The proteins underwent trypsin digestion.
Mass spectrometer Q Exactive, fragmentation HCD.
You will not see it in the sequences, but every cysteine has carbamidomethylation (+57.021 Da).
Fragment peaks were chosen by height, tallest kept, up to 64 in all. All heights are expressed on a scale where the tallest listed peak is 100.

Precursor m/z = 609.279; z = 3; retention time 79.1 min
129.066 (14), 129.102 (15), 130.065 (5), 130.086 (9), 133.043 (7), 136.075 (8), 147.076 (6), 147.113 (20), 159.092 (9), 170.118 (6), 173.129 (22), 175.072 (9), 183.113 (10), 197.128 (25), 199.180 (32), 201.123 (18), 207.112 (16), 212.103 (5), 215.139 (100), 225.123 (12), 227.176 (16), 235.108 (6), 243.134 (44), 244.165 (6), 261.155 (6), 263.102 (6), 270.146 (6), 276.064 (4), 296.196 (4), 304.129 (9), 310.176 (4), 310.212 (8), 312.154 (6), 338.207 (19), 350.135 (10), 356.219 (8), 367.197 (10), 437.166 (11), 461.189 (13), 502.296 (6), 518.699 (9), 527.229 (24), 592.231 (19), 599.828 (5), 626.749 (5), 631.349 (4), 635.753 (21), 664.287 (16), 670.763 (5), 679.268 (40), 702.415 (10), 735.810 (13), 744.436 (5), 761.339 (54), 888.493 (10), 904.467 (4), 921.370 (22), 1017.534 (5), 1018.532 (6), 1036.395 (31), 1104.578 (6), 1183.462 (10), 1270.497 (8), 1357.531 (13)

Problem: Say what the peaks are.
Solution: 129.102 (y1-H2O+); 130.086 (y1-NH3+); 133.043 (C(cam) immonium); 136.075 (Y immonium); 147.076 (y2-NH3++); 147.113 (y1+); 173.129 (internal-LS-CO); 175.072 (internal-SS); 183.113 (internal-LS-H2O); 199.180 (internal-II-CO); 201.123 (internal-LS); 207.112 (internal-SF-CO); 215.139 (a2+); 225.123 (b2-H2O+); 227.176 (internal-II); 235.108 (internal-SF); 243.134 (b2+); 263.102 (internal-FD); 276.064 (internal-DC); 310.176 (y2+); 338.207 (b3-H2O+); 350.135 (internal-SFD); 356.219 (b3+); 367.197 (y3+); 437.166 (internal-SSFD); 461.189 (y7++); 518.699 (y8++); 527.229 (y4+); 592.231 (y9++); 626.749 (y10-H2O++); 635.753 (y10++); 664.287 (y5+); 679.268 (y11++); 735.810 (y12++); 761.339 (y6+); 921.370 (y7+); 1036.395 (y8+); 1183.462 (y9+); 1270.497 (y10+); 1357.531 (y11+)

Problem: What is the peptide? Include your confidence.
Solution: EIILSSFDCPHCGYK (very high, 99%)

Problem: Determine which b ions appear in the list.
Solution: b2 and b3.

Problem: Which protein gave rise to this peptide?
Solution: Zinc finger ZPR1-type domain-containing protein (NEMVEDRAFT_v1g186301, A7S6J5), residues 49 to 63 (shared; other genes: 1).

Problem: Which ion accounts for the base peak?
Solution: Assignment for m/z 215.139: a2+, i.e. the first 2 residues (EI), charge 1+, minus CO.